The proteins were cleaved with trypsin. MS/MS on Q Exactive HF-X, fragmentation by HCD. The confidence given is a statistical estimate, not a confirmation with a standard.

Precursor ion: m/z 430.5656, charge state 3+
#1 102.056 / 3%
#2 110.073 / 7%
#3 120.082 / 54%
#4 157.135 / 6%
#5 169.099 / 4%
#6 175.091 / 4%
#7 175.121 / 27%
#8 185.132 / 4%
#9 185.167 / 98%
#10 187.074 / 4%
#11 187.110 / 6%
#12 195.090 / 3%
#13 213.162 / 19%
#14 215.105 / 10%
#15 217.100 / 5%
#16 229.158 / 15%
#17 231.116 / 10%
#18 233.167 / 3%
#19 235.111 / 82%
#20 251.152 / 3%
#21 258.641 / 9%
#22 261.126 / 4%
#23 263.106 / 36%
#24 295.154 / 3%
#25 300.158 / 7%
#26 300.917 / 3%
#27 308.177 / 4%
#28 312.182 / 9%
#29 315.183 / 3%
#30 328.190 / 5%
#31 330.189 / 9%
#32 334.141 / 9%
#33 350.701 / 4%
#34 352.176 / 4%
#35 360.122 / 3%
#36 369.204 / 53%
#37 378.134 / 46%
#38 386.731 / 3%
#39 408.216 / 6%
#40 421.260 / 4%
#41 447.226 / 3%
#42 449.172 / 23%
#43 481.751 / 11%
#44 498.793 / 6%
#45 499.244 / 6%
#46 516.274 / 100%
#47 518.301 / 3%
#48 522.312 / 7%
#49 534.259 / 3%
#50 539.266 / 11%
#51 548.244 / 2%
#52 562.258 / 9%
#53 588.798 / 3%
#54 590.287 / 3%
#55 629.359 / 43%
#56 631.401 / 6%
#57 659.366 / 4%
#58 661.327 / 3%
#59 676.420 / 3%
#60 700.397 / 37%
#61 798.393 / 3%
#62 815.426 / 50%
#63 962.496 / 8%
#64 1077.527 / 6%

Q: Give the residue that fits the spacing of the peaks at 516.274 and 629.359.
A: It works out to 113.085, which fits leucine or isoleucine (L/I) (residue mass 113.084).

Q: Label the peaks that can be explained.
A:
175.12 → y1
312.18 → y2
369.20 → y3
516.27 → y4
258.64 → y4²⁺
629.36 → y5
315.18 → y5²⁺
700.40 → y6
350.70 → y6²⁺
815.43 → y7
408.22 → y7²⁺
962.50 → y8
481.75 → y8²⁺
1077.53 → y9
539.27 → y9²⁺
588.80 → y10²⁺
213.16 → b2
328.19 → b3
590.29 → b5
661.33 → b6
295.15 → y2-NH3
352.18 → y3-NH3
499.24 → y4-NH3
798.39 → y7-NH3
185.17 → a2
157.14 → int AL-CO
185.13 → int AL
187.07 → int DA
187.11 → int VD-CO
195.09 → int GH
215.11 → int VD
235.11 → int DF-CO
263.11 → int DF
300.16 → int DAL
334.14 → int FDA
378.13 → int DFD
447.23 → int FDAL
449.17 → int DFDA
110.07 → immonium H
120.08 → immonium F

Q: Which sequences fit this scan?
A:
#1 LVDFDALFGHR (confidence 99%)

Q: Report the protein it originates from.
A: Phosphopentomutase (deoB, A0A4R9CID2, Carnobacterium divergens), residues 279 to 289; it is shared, with other genes numbering 1.

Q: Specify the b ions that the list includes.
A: b2, b3, b5 and b6.